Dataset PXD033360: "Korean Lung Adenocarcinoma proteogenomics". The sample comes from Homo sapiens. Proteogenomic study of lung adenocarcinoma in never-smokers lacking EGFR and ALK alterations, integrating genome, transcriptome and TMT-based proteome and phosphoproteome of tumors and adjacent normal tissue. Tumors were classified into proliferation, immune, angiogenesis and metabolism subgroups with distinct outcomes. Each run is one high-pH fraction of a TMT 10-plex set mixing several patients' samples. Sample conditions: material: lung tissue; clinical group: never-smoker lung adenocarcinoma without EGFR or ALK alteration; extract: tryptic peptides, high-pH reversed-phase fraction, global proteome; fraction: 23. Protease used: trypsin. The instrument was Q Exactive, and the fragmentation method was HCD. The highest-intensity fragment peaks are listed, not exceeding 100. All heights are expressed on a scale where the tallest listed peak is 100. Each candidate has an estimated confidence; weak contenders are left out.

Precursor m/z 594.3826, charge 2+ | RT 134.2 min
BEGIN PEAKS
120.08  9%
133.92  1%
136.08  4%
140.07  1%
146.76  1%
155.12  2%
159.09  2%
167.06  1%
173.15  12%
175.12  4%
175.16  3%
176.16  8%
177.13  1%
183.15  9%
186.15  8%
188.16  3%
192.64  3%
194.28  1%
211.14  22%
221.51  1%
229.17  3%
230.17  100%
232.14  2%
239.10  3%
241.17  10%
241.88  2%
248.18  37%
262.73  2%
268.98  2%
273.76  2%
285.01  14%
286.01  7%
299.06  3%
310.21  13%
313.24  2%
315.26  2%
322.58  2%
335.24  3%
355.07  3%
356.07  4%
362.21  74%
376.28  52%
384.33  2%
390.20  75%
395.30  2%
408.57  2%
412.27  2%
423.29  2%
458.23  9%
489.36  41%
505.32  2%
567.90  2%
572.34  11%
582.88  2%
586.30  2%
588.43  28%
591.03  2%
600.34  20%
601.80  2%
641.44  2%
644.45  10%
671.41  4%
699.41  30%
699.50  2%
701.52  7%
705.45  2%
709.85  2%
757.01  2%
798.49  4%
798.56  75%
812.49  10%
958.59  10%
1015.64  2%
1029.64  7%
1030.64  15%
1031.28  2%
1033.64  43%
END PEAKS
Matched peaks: imm(F) 120.08; internal PL-CO 183.15; internal PL 211.14; cleaved tag 230.17; internal PLV 310.21; a3 362.21; y1 376.28; b3 390.20; internal PLVI 423.29; y2 489.36; a5 572.34; y3 588.43; b5 600.34; a6 671.41; b6 699.41; y4 701.52; y5 798.56; b7 812.49
Candidate sequences:
1. LFEPLVIK(+229.16) (prob. 0.95)
PTMs: a TMT 6/10/11-plex tag on K8 | Elemental formula: C56[13C]4H99N10[15N]O13 | Monoisotopic mass: 1186.7528 Da | Backbone bonds with an ion: 5 of 7 | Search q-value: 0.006 | Protein: Huntingtin (HTT, P42858) | Position in protein: 1424-1431 | Species: Homo sapiens | Measured neutral mass: 1186.751 Da | Order not shown by the fragments: L1-E3